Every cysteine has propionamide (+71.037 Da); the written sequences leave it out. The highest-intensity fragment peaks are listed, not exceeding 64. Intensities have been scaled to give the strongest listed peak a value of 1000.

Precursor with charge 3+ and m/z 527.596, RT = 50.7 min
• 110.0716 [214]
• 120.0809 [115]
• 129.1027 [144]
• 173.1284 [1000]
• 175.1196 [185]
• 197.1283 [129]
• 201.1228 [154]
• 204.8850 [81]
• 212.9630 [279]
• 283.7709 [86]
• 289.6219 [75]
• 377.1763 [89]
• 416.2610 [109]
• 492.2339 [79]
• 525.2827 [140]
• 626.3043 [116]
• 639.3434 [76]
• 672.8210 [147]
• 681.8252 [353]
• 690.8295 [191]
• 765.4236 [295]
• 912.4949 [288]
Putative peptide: SLESDHFSYVQLR (99%)
From protein: Calmin (CLMN, A0A3Q1M7W6)
Protein positions: 976-988
Organism: Bos taurus
Measured neutral mass: 1579.766 Da
Peak identities: immonium H at 110.0716 | immonium F at 120.0809 | a2 at 173.1284 | y1 at 175.1196 | b2 at 201.1228 | y3 at 416.2610 | y8^2 at 525.2827 | y10^2 at 626.3043 | y11-H2O^2 at 681.8252 | y11^2 at 690.8295 | y6 at 765.4236 | y7 at 912.4949

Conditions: Species of origin: Bos taurus. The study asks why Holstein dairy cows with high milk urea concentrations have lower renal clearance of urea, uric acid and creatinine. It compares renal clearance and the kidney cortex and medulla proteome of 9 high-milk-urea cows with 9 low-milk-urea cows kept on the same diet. Conditions of this sample: strain: German Holstein; material: kidney cortex and medulla; medium: total mixed ration, 15% crude protein. The digest was prepared with trypsin. Recorded on Q Exactive HF.